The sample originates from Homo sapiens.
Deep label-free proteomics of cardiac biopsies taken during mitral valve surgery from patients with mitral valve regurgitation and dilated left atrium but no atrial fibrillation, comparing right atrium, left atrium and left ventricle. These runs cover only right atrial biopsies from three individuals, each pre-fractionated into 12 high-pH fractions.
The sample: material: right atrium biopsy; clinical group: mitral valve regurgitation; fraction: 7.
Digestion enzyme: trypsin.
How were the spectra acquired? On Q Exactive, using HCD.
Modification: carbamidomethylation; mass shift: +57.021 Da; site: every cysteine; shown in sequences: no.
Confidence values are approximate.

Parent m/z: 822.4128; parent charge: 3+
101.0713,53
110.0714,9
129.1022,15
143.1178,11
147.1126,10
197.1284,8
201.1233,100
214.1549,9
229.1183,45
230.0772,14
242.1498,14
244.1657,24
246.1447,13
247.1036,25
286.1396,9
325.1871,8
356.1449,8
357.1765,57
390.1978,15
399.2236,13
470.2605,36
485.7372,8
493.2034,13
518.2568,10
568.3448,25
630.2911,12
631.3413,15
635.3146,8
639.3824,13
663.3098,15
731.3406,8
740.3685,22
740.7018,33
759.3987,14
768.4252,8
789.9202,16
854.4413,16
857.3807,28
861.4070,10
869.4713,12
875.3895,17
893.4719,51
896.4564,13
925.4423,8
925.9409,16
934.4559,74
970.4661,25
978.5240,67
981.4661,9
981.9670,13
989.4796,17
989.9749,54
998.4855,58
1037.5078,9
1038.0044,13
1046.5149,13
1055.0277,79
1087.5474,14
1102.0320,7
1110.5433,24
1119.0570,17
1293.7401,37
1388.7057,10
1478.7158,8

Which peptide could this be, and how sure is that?
#1 DLQLQCEANVRELHQLQNEK 99%

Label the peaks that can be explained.
147.1126: y1 +K | 390.1978: y3 +NE | 518.2568: y4 +Q | 631.3413: y5 +L | 759.3987: y6 +Q | 896.4564: y7 +H | 789.9202: y13^2+ | 854.4413: y14^2+ +E | 934.4559: y15^2+ +C | 998.4855: y16^2+ +Q | 1055.0277: y17^2+ +L | 1119.0570: y18^2+ +Q | 229.1183: b2 +DL | 357.1765: b3 +Q | 470.2605: b4 +L | 129.1022: y1-H2O | 925.9409: y15-NH3^2+ | 989.4796: y16-H2O^2+ | 989.9749: y16-NH3^2+ | 1046.5149: y17-NH3^2+ | 1110.5433: y18-NH3^2+ | 201.1233: a2 | 214.1549: int LQ-CO | 242.1498: int LQ | 101.0713: immonium Q | 110.0714: immonium H

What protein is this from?
STE20-like serine/threonine-protein kinase (SLK, Q9H2G2), residues 1133 to 1152.

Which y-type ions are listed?
y1, y3, y4, y5, y6, y7, y13, y14, y15, y16, y17 and y18.

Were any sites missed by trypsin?
n = 1; after R11.